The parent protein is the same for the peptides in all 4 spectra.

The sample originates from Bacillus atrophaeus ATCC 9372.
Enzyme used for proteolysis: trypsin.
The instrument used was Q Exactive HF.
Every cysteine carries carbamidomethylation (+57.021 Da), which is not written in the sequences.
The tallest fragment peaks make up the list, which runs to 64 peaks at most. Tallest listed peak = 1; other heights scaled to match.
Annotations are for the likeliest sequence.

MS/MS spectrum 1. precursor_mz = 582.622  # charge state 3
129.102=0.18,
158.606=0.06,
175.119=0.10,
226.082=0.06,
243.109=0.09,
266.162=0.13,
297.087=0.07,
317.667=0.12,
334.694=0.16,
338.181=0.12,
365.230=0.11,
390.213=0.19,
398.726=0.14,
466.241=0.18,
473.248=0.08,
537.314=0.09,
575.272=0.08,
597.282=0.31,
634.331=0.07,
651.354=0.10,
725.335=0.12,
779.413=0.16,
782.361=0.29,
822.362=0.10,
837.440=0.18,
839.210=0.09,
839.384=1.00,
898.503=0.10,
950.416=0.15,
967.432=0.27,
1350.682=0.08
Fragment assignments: y1 (175.119), NQ internal (243.109), b2 (266.162), b6-NH3^2 (317.667), y2 (338.181), b3 (365.230), b7^2 (390.213), y3 (466.241), b5 (537.314), y4 (597.282), b6-NH3 (634.331), b6 (651.354), y5 (725.335), b7 (779.413), y6 (782.361), y7-NH3 (822.362), y7 (839.384), y8-NH3 (950.416), y8 (967.432)
Best match: KHVATNQQGGQMQYR
Posterior probability: 0.99

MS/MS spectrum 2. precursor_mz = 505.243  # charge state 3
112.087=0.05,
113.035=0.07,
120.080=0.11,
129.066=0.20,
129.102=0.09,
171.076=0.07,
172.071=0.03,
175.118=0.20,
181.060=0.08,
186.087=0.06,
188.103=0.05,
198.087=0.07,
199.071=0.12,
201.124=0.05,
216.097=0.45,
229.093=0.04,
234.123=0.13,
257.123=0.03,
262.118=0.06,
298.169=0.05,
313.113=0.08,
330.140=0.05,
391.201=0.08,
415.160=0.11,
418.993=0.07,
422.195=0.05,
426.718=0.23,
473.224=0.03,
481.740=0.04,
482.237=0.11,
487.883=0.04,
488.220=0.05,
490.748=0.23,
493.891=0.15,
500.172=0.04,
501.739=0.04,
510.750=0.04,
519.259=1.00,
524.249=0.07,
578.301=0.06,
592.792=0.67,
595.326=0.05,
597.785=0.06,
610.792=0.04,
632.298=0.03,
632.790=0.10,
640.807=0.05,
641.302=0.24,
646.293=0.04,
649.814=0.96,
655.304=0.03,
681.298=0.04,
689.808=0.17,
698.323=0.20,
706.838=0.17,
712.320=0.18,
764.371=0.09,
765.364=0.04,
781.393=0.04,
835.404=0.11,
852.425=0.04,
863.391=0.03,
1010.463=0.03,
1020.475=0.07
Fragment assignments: immonium R-NH3 (112.087), immonium F (120.080), AG internal (129.066), y1 (175.118), GQ internal (186.087), a2 (188.103), b2-H2O (198.087), b2-NH3 (199.071), b2 (216.097), NN internal (229.093), NF-CO internal (234.123), GQA internal (257.123), NF internal (262.118), y4^2 (298.169), b3-NH3 (313.113), b3 (330.140), y6^2 (391.201), y7^2 (426.718), y8-H2O^2 (481.740), y8-NH3^2 (482.237), y8^2 (490.748), y9-NH3^2 (510.750), y9^2 (519.259), y4-NH3 (578.301), y10^2 (592.792), y4 (595.326), y11-H2O^2 (640.807), y11-NH3^2 (641.302), y11^2 (649.814), y12-NH3^2 (698.323), y12^2 (706.838), y6-NH3 (764.371), y6 (781.393), y7-NH3 (835.404), y7 (852.425), y9-NH3 (1020.475)
Best match: TNNFGQAGETYRR
Posterior probability: 0.99

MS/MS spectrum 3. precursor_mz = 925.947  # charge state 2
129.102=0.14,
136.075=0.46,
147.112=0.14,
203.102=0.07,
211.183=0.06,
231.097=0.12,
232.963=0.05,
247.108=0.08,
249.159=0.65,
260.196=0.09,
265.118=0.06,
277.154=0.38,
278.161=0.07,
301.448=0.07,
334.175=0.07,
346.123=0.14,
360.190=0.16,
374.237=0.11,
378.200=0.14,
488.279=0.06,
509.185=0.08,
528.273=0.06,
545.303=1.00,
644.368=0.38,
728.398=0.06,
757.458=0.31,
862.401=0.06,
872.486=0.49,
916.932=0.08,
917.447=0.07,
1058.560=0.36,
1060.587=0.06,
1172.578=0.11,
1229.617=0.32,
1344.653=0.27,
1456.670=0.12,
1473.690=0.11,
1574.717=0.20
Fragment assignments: y1-H2O (129.102), immonium Y (136.075), y1 (147.112), TE-CO internal (203.102), TE internal (231.097), YT-H2O internal (247.108), a2 (249.159), y2 (260.196), YT internal (265.118), b2 (277.154), TED internal (346.123), b3-H2O (360.190), y3 (374.237), b3 (378.200), y4 (488.279), YTED internal (509.185), y5-NH3 (528.273), y5 (545.303), y6 (644.368), y7 (757.458), y8 (872.486), precursor-H2O^2 (916.932), precursor-NH3^2 (917.447), y9 (1058.560), y11 (1229.617), y12 (1344.653), y13-NH3 (1456.670), y13 (1473.690), y14 (1574.717)
Best match: LYTEDGNWDLVGNNLK
Posterior probability: 0.99

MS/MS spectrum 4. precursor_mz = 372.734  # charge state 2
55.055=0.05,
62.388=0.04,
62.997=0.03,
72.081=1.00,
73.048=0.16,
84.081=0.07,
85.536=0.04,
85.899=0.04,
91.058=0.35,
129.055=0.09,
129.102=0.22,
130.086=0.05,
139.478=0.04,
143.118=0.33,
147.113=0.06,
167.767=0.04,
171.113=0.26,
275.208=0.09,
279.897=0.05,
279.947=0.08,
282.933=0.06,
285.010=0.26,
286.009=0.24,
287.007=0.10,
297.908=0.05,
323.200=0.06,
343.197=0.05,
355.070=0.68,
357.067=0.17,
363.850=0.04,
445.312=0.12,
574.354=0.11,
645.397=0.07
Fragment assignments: immonium V (72.081), immonium K-NH3 (84.081), y1-H2O (129.102), y1-NH3 (130.086), a2 (143.118), y1 (147.113), b2 (171.113), y2 (275.208), y6^2 (323.200), y4 (445.312), y5 (574.354), y6 (645.397)
Best match: VAEGLKK
Posterior probability: 0.98

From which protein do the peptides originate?
Catalase (BATR1942_17275, A0ABM5M2Q5).

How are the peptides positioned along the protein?
LYTEDGNWDLVGNNLK (149-164), KHVATNQQGGQMQYR (393-407), TNNFGQAGETYRR (454-466), VAEGLKK (509-515).

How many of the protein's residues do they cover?
covered=51; length=547 residues; coverage=9%